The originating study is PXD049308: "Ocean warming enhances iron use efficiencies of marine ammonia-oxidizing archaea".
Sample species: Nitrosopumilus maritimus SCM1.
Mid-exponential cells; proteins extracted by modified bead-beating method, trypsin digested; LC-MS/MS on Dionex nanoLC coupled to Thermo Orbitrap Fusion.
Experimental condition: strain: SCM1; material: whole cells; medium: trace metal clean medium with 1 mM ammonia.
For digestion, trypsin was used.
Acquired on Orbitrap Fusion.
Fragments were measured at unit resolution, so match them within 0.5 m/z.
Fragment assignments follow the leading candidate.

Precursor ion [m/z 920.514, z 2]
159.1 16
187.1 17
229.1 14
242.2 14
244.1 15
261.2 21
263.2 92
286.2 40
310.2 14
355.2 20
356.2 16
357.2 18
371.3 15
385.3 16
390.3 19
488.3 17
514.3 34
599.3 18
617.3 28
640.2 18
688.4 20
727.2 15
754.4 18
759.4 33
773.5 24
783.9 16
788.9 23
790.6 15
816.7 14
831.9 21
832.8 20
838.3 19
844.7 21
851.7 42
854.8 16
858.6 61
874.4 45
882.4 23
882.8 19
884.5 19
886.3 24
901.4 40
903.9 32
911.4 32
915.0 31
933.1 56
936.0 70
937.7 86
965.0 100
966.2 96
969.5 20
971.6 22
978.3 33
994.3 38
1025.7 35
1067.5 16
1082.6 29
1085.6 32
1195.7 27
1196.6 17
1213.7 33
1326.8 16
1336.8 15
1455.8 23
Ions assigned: 159.1 a(2) | 187.1 b(2) | 244.1 y(3)-NH3 | 261.2 y(3) | 286.2 b(3) | 357.2 a(4) or y(4)-NH3 | 385.3 b(4) | 488.3 y(5) | 514.3 b(5) | 599.3 a(6) | 688.4 y(7) | 759.4 y(8) | 858.6 y(9) | 911.4 p-H2O^2 | 971.6 y(10) | 1085.6 y(11) | 1195.7 y(12)-H2O | 1213.7 y(12) | 1326.8 y(13) | 1455.8 y(14)
Assignment: DAVVEIQNIVASINLGGK, probability 0.99
Modifications: none
Elemental formula: C80H138N22O27
Theoretical neutral mass: 1839.0102 Da
Bond coverage: 12 of 17
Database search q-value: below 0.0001
Protein: TATA-box-binding protein (tbp, A9A365)
Protein's organism: Nitrosopumilus maritimus
Neutral mass: 1839.013 Da